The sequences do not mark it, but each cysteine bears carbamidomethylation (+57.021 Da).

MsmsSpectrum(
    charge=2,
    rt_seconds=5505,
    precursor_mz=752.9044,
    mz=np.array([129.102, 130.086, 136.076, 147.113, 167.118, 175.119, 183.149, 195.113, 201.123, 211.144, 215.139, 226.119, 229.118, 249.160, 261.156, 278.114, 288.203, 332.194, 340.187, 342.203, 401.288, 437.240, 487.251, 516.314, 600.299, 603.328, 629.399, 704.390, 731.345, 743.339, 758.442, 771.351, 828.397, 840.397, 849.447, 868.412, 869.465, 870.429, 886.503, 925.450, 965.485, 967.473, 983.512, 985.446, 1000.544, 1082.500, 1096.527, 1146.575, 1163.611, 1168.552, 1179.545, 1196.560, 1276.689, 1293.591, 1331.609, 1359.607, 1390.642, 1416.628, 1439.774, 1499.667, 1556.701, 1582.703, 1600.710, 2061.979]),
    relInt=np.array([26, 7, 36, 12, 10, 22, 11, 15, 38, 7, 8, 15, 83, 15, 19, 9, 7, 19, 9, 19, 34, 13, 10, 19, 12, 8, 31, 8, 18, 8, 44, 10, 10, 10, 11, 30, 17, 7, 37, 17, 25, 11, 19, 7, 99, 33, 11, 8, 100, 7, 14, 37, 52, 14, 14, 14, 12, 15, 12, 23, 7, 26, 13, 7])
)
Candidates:
- VELYNQELDLLR	99%
Matched intensity: 50%
Backbone bonds with an ion: 10 of 11
Source protein: Dynein regulatory complex subunit 4 (g.20237, A0A1B6FRT5)
Measured neutral mass: 1503.794 Da
Residues the ladder does not order: V1-E2
Peak labels: 136.076 = Y immonium, 175.119 = y1, 201.123 = a2, 229.118 = b2, 278.114 = int(YN), 288.203 = y2, 342.203 = b3, 401.288 = y3, 487.251 = b4-H2O, 516.314 = y4, 629.399 = y5, 758.442 = y6, 886.503 = y7, 983.512 = y8-NH3, 1000.544 = y8, 1146.575 = y9-NH3, 1163.611 = y9, 1276.689 = y10

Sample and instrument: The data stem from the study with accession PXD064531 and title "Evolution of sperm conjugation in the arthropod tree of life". Sample conditions: organism: Cuerna striata; material: spermatostyles (pooled from several males); extract: SDS-PAGE gel slice, in-gel tryptic digest; fraction: gel slice 2. Proteolysis: trypsin. Instrument | Orbitrap Fusion Lumos.